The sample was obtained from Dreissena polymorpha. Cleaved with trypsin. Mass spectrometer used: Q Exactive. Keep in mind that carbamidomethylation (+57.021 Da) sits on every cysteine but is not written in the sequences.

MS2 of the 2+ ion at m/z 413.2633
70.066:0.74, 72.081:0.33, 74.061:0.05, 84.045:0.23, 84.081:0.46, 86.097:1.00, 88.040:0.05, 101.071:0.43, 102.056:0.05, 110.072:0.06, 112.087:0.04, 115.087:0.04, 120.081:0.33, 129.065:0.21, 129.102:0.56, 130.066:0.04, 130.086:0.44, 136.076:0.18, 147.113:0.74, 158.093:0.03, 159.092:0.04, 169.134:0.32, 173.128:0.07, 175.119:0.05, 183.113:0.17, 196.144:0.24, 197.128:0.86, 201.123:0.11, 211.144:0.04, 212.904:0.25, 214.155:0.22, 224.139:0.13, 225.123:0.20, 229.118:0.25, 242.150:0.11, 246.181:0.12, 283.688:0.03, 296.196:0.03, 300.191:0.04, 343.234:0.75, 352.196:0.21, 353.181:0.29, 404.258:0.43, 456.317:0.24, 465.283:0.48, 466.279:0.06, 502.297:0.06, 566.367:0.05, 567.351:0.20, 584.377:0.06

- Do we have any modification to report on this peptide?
  No, none to report.

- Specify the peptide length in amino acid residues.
  It has 7 residues.

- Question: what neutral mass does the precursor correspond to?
  In daltons, 824.512, from (m/z − 1.00728) × 2.

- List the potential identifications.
  QIQLPVK (prob. 99%)

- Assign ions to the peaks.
  70.07 immonium P; 72.08 immonium V; 84.05 immonium Q-NH3; 84.08 immonium K-NH3; 86.10 immonium L/I; 101.07 a(1); 129.10 y(1)-H2O; 130.09 y(1)-NH3; 147.11 y(1); 169.13 int. PV-CO; 197.13 int. PV; 211.14 int. LP; 214.16 a(2); 224.14 b(2)-H2O; 225.12 b(2)-NH3; 242.15 b(2); 246.18 y(2); 343.23 y(3); 352.20 b(3)-H2O; 353.18 b(3)-NH3; 404.26 parent-H2O²⁺; 456.32 y(4); 465.28 b(4)-H2O; 567.35 y(5)-NH3; 584.38 y(5)